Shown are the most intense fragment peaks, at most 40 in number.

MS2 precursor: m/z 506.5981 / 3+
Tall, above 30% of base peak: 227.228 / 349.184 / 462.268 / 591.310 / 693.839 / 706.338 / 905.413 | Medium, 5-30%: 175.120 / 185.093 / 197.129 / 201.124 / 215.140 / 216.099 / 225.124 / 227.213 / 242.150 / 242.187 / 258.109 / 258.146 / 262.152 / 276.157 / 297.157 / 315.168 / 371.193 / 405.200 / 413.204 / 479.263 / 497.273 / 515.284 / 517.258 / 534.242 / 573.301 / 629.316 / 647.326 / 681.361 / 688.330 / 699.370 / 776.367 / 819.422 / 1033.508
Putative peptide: QSVLSPSIDELSSR
Estimated confidence: 99%
Other possibilities: none
Mods: none | Formula: C63H108N18O25 | Calculated mass: 1516.7733 Da | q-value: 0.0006 | Taxon: Danio rerio | Precursor neutral mass: 1516.772 Da | Stretches of unproven order: Q1-S2, L4-S5, P6-S7
Ion assignments:
m/z 175.120: y1
m/z 262.152: y2
m/z 349.184: y3
m/z 462.268: y4
m/z 591.310: y5
m/z 706.338: y6
m/z 819.422: y7
m/z 216.099: b2
m/z 315.168: b3
m/z 515.284: b5
m/z 699.370: b7
m/z 573.301: y5-H2O
m/z 688.330: y6-H2O
m/z 297.157: b3-H2O
m/z 497.273: b5-H2O
m/z 681.361: b7-H2O
m/z 185.093: internal-SP
m/z 201.124: internal-LS
m/z 413.204: internal-PSID

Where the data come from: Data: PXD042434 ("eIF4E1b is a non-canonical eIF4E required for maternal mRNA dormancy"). Species sampled: Danio rerio. The study asks how the germline-specific cap-binding protein eIF4E1b stores and represses maternal mRNAs in zebrafish. Interaction partners were identified by anti-GFP immunoprecipitation with mass spectrometry from oocytes and embryos expressing GFP-tagged eIF4E1b or eIF4E1c, with wild-type lysates as bead controls. TMT proteomics of embryo stages and proteomics of mutant gonads were also performed. Peptides were produced with trypsin as the protease. Fragmentation mode: HCD.